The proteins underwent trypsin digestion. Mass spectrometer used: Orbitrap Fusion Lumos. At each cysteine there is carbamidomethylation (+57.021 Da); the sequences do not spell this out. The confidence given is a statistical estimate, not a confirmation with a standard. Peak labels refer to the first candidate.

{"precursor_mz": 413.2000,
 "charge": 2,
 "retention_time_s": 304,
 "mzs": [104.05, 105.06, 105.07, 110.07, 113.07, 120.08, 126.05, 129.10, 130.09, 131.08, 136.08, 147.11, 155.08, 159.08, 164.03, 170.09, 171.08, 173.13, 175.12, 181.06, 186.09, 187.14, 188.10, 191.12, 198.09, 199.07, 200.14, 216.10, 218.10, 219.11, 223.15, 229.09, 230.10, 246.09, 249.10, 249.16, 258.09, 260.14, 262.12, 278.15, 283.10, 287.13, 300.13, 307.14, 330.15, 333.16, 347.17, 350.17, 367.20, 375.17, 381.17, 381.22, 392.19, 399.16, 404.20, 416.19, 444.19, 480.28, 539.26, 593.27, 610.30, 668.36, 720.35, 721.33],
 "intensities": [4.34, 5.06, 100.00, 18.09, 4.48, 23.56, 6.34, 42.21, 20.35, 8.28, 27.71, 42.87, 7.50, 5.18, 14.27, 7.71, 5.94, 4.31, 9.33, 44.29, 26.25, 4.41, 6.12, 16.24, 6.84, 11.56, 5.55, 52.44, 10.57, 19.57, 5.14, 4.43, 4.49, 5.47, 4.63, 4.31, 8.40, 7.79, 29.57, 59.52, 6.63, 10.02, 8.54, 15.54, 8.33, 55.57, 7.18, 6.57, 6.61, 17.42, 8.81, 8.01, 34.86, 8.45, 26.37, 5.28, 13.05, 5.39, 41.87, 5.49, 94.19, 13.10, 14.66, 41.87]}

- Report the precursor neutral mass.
  Computed: 824.385 Da. Method: (m/z − 1.00728) × 2.

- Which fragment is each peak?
  y1 +K (147.11), y2 +M (278.15), y3 +N (392.19), y4 +F (539.26), y5 +A (610.30), b2 +SQ (216.10), b3 +A (287.13), y1-18 (129.10), y1-17 (130.09), y2-18 (260.14), y3-17 (375.17), y5-17 (593.27), y6-17 (721.33), b2-18 (198.09), b2-17 (199.07), b4-18 (416.19), a2 (188.10), prec-18^2 (404.20), internal-AF-28 (191.12), internal-NM-28 (218.10), internal-AF (219.11), internal-NM (246.09), internal-FN (262.12), internal-AFN (333.16), internal-QAF (347.17), imm M (104.05), imm F (120.08)

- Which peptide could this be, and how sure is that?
  SQAFNMK
How sure: very high, 99%

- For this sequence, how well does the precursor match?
  The calculated m/z is 413.1998, so the error is +0.5 ppm.

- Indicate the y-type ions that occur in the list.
  y1, y2, y3, y4 and y5.

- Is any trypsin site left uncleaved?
  No site was missed.

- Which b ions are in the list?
  b2 and b3.